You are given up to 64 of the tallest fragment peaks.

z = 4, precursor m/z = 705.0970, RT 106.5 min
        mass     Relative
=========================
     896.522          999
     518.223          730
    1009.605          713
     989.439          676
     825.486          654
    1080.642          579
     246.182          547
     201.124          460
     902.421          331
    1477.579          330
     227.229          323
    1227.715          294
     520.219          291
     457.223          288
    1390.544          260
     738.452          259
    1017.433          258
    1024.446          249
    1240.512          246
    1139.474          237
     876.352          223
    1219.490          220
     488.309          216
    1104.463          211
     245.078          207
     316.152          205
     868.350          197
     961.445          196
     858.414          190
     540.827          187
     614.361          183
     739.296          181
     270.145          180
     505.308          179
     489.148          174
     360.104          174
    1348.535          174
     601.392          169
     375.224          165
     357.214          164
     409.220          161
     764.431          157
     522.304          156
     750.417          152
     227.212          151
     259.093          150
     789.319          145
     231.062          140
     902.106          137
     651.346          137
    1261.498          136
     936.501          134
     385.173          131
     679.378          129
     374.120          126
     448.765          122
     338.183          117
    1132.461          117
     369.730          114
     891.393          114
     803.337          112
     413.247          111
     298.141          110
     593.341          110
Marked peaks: [(246.182, "y_2 +VK"), (375.224, "y_3 +E"), (488.309, "y_4 +I"), (601.392, "y_5 +L"), (738.452, "y_6 +H"), (369.730, "y_6++"), (825.486, "y_7 +S"), (413.247, "y_7++"), (896.522, "y_8 +A"), (448.765, "y_8++"), (1009.605, "y_9 +L"), (505.308, "y_9++"), (1080.642, "y_10 +A"), (540.827, "y_10++"), (1227.715, "y_11 +F"), (614.361, "y_11++"), (902.106, "y_24+++"), (201.124, "b_2 +LS"), (316.152, "b_3 +D"), (989.439, "b_9"), (357.214, "y_3-H2O"), (298.141, "b_3-H2O"), (961.445, "a_9"), (231.062, "internal-DD"), (245.078, "internal-DE"), (259.093, "internal-EE"), (338.183, "internal-SHL"), (360.104, "internal-DDE"), (374.120, "internal-DEE"), (409.220, "internal-LASH"), (489.148, "internal-DDEE")]
Peptide candidates:
#1 LSDVDRDGMLDDEEFALASHLIEVK [99%]
Molecular formula: C121H193N31O44S | Theoretical neutral mass: 2816.3538 Da | Mass error: +1.8 ppm | Intensity explained: 55% | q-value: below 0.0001 | Species: Danio rerio | Residues the ladder does not order: V4-M9, L10-E14, V24-K25

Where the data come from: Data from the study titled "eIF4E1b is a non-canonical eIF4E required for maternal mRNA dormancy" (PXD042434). Sample origin: Danio rerio. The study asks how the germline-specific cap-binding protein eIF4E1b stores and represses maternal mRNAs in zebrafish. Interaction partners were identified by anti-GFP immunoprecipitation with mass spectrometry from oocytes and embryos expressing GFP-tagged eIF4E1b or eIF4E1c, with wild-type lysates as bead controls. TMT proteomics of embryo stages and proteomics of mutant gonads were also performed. Protein digestion was performed with trypsin. The fragments were produced by HCD.